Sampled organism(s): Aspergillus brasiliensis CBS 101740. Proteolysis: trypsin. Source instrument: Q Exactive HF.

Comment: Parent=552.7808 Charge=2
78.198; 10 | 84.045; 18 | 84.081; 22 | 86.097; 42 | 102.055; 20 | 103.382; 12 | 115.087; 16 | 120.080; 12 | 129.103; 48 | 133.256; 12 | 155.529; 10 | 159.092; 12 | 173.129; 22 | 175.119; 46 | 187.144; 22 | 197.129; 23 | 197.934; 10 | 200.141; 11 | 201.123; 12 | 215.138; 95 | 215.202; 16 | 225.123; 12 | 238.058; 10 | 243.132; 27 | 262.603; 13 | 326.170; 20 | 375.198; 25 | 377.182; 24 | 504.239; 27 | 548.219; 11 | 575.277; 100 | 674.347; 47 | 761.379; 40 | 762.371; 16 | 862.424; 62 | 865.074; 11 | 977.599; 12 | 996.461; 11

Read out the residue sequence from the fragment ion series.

The neutral mass calculated from the precursor m/z 552.7808 and charge 2+ is 1103.547 Da.

y ions in order from the C-terminus, measured from water plus a proton (19.018):
y1 175.119: +156.101 = R
y3 375.198: +200.079 = maybe A + E; order not shown
y4 504.239: +129.041 = E
y5 575.277: +71.038 = A
y6 674.347: +99.070 = V
y7 761.379: +87.032 = S
y8 862.424: +101.045 = T
Subtracting the last y ion from MH+: 242.13 = maybe E + L/I, or K + N; order not shown

These singly charged ions give only part of the sequence: [gap 242.13]TSVAE[gap 200.079]R.

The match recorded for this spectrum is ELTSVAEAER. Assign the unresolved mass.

- EL: calculated 242.127, observed 242.13
- AE: calculated 200.080, observed 200.079
The peptide's calculated mass is 1103.546 Da.

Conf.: 99%
Annotation:
E-H2O immonium	84.045
L/I immonium	86.097
a1	102.055
y1	175.119
a2	215.138
b2-H2O	225.123
b2	243.132
b3-H2O	326.170
y3	375.198
y4	504.239
y5	575.277
y6	674.347
y7	761.379
y8	862.424